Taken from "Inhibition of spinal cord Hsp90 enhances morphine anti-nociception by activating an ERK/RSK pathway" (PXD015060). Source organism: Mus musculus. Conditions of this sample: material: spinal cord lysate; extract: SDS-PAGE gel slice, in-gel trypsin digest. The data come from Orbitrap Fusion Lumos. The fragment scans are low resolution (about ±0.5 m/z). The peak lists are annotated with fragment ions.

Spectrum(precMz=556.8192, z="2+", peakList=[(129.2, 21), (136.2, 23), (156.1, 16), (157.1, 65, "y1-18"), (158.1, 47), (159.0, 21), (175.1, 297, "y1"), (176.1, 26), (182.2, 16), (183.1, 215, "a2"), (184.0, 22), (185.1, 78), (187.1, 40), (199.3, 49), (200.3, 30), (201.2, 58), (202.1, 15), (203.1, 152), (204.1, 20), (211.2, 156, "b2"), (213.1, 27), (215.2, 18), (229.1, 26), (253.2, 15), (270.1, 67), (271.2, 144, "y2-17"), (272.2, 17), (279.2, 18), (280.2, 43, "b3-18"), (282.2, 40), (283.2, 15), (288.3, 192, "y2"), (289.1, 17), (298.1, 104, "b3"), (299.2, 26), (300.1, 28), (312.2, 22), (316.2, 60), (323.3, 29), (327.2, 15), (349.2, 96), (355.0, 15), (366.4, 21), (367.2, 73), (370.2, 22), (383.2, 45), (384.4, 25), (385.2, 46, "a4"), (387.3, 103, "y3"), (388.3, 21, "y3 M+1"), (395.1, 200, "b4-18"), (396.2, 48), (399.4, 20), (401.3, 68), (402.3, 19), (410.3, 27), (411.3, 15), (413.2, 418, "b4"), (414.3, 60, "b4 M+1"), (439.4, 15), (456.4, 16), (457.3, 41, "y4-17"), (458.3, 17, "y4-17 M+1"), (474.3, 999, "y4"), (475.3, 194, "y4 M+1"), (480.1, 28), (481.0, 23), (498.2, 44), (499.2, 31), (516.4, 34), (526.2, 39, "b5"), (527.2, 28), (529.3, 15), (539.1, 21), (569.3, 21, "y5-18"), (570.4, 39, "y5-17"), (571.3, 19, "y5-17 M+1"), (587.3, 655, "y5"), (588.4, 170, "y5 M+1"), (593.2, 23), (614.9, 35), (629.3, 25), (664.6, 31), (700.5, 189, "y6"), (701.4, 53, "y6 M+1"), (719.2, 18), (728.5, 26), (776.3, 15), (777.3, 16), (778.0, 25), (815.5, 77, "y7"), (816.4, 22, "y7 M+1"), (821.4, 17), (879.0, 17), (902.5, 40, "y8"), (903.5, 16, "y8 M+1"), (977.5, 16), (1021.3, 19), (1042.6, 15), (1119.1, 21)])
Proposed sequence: [Ammonia-loss]-QVSDLISVLR [99%]
Modified residues: ammonia loss on the N-terminus; Calculated monoisotopic mass: 1111.6237 Da; Explained intensity: 68%; Backbone bonds with an ion: 8 of 9; From protein: Probable ATP-dependent RNA helicase DDX5 (Ddx5, Q61656); Residues: 452-461; Organism: Mus musculus; Measured neutral mass: 1111.624 Da